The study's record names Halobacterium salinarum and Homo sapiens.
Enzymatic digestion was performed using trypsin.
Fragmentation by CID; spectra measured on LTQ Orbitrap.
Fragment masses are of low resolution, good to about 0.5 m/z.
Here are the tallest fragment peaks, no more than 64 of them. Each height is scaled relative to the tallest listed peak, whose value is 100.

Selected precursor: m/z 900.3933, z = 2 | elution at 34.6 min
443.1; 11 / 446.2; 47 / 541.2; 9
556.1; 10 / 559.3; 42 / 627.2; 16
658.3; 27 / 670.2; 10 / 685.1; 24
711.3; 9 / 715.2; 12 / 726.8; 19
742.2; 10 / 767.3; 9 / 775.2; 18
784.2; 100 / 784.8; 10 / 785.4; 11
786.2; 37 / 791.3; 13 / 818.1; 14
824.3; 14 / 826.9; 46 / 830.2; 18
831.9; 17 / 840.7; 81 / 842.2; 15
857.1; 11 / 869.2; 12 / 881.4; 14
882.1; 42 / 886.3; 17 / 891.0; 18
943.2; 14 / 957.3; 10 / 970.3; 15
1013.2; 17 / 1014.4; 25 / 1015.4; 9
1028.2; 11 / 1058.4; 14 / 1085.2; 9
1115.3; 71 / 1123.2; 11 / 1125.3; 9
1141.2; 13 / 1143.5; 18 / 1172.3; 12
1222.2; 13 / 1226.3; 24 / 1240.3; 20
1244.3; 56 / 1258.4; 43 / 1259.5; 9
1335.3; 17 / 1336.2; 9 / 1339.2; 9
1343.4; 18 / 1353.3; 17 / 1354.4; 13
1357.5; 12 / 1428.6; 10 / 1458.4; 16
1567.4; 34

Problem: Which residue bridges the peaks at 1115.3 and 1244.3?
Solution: The difference is 129.0, which corresponds to glutamate (E), residue mass 129.0.

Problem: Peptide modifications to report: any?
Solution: No, none to report.

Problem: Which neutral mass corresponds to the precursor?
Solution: 1798.772 Da, found by subtracting 1.00728 from the m/z and multiplying the difference by 2.

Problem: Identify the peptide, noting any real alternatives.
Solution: IDIDVEGDLDDHDDLT
Probability correct: 99%

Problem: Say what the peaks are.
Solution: 556.1 b5 | 685.1 b6 | 715.2 y6 | 726.8 b13^2+ | 742.2 b7 | 784.2 b14^2+ | 786.2 y14^2+ | 830.2 y7 | 840.7 b15^2+ | 857.1 b8 | 943.2 y8 | 970.3 b9 | 1058.4 y9 | 1085.2 b10 | 1115.3 y10 | 1226.3 y11-18 | 1244.3 y11 | 1343.4 y12 | 1458.4 y13 | 1567.4 b14

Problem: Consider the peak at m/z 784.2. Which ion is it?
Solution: It is b14^2+ at m/z 784.2: the first 14 residues (IDIDVEGDLDDHDD), charge 2+.